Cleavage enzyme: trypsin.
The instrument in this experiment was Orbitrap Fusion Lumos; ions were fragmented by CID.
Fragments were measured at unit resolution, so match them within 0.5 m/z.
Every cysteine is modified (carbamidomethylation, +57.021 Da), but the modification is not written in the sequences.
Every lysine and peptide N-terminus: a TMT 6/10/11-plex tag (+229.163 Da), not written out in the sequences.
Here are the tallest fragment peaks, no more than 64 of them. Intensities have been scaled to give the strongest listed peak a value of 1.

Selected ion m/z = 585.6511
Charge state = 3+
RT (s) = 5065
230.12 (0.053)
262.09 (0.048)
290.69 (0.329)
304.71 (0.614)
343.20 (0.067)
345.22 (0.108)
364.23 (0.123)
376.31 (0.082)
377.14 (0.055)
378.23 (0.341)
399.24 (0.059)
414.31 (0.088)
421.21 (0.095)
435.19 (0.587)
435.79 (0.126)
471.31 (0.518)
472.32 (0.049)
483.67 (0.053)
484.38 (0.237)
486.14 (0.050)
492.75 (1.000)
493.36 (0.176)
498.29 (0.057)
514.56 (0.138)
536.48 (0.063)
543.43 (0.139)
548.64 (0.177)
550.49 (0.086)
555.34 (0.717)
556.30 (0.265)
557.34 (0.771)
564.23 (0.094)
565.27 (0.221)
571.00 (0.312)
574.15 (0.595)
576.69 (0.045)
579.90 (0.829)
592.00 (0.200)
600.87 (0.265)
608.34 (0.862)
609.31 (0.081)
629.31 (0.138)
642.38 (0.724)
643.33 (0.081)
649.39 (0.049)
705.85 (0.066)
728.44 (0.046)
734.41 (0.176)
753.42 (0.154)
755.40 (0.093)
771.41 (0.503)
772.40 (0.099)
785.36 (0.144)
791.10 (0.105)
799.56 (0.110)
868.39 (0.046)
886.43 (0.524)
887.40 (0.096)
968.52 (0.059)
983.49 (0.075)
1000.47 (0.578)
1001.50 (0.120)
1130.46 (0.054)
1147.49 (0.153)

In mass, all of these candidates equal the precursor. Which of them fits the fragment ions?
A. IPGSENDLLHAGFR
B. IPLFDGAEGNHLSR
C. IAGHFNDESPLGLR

Answer: C (IAGHFNDESPLGLR).

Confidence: 99%
Assigned peaks: {"b(4)++": 304.71, "b(1)": 343.20, "y(3)": 345.22, "b(5)++": 378.23, "b(2)": 414.31, "b(6)++": 435.19, "b(3)": 471.31, "b(3) M+1": 472.32, "b(7)-H2O++": 483.67, "b(7)++": 492.75, "y(5)": 555.34, "y(5) M+1": 556.30, "b(8)++": 557.34, "y(10)-H2O++": 565.27, "y(10)++": 574.15, "prec-H2O+++": 579.90, "b(9)-H2O++": 592.00, "b(9)++": 600.87, "b(4)": 608.34, "b(4) M+1": 609.31, "y(6)": 642.38, "y(6) M+1": 643.33, "b(10)++": 649.39, "b(11)++": 705.85, "b(12)++": 734.41, "y(7)-H2O": 753.42, "b(5)": 755.40, "y(7)": 771.41, "y(7) M+1": 772.40, "b(13)++": 791.10, "y(8)-H2O": 868.39, "y(8)": 886.43, "y(8) M+1": 887.40, "y(9)-NH3": 983.49, "y(9)": 1000.47, "y(9) M+1": 1001.50, "y(10)-NH3": 1130.46, "y(10)": 1147.49}